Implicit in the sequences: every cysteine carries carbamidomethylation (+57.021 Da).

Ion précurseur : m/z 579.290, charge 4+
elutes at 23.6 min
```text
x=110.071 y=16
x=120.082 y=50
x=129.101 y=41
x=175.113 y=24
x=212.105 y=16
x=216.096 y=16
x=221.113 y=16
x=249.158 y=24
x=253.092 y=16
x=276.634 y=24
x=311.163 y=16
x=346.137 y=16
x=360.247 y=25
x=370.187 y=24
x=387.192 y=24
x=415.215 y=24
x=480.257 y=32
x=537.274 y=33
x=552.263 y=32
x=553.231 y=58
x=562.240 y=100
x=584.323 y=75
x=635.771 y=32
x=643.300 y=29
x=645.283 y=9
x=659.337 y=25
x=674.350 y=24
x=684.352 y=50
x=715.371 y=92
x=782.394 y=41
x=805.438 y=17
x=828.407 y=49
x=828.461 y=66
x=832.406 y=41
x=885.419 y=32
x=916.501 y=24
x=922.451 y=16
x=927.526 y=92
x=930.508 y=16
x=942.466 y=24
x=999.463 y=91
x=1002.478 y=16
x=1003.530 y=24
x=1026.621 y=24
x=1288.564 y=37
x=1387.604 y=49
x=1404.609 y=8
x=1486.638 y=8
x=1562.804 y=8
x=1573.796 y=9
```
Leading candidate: REEHAQSDSTFVVIMSHGKR
Estimated confidence: 0.90
Calculated mass: 2313.1284 Da | Cleavages seen: 7 of 19 | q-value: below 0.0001 | From protein: Caspase a-like (LOC109079016, A0A9Q9X8Z8) | Location: 222-241 | Protein's organism: Cyprinus carpio | Observed mass: 2313.131 Da | Order not fixed by the main ion series: R1-H4, A5-Q6, S7-F11, S16-R20
Ions assigned:
* 562.240 = b10-H2O 2+
* 927.526 = y8
* 715.371 = y6
* 584.323 = y5
* 828.461 = y7
* 120.082 = imm(F)
* 1387.604 = b12
* 782.394 = y14 2+
* 1288.564 = b11
* 552.263 = b4
* 635.771 = b11-H2O 2+
* 276.634 = b4 2+
* 387.192 = a3
* 110.071 = imm(H)

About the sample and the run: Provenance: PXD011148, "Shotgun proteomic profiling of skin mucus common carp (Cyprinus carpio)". The biological material was derived from Cyprinus carpio. Sample details: material: skin mucus; treatment: Ichthyophthirius multifiliis exposure by cohabitation; time: 1 day post-exposure; group: exposed 1 day. The sample was digested using trypsin. Mass spectrometer used: TripleTOF 5600.